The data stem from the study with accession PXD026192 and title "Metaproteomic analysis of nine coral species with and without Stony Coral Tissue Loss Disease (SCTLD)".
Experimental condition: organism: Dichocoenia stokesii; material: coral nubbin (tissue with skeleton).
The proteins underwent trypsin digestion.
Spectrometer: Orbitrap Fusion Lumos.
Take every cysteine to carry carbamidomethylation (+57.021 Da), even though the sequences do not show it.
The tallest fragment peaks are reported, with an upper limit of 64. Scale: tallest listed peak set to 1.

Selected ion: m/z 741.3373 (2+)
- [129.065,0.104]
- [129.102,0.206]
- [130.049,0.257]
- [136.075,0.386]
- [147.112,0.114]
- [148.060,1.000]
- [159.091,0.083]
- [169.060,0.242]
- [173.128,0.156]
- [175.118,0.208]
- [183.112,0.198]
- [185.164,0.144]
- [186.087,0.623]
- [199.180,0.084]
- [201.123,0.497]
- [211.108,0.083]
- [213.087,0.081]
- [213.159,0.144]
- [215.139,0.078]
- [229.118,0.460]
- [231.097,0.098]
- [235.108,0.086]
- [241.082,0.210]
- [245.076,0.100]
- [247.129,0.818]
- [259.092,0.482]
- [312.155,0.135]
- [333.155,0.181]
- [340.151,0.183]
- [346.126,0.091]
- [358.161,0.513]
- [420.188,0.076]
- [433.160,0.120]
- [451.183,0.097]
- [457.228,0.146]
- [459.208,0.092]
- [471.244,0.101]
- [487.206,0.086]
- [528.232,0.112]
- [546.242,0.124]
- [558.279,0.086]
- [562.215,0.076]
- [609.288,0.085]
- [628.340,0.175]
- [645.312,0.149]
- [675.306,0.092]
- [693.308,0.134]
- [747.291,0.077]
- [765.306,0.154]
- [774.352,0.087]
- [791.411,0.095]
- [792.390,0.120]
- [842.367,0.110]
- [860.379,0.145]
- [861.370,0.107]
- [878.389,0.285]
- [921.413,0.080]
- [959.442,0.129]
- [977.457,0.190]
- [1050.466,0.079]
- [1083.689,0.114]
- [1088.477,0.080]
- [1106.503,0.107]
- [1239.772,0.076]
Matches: {"GQFSTDELVEEVE": "confident"}
Mods: none
Chemical formula: C63H96N14O27
Monoisotopic mass: 1480.6569 Da
Precursor error: +2.1 ppm
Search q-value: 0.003
Precursor neutral mass: 1480.660 Da
Order not fixed by the main ion series: G1-Q2, T5-E7
Interpreted peaks:
mz,ion
148.060,y1
247.129,y2
186.087,b2
358.161,y3-H2O
259.092,int(EE)
229.118,y2-H2O
878.389,b8
130.049,y1-H2O
169.060,b2-NH3
241.082,int(EE-H2O)
977.457,b9
333.155,b3
765.306,b7
457.228,int(DELV)
860.379,b8-H2O
213.159,int(LV)
185.164,int(LV-CO)
959.442,b9-H2O
433.160,int(STDE)
861.370,b8-NH3
1106.503,b10
471.244,int(ELVE)
245.076,int(DE)
231.097,int(EE-CO)
451.183,int(FSTD)
459.208,int(TDEL)
346.126,int(TDE)
235.108,int(FS)
487.206,y4-H2O
747.291,b7-H2O
420.188,b4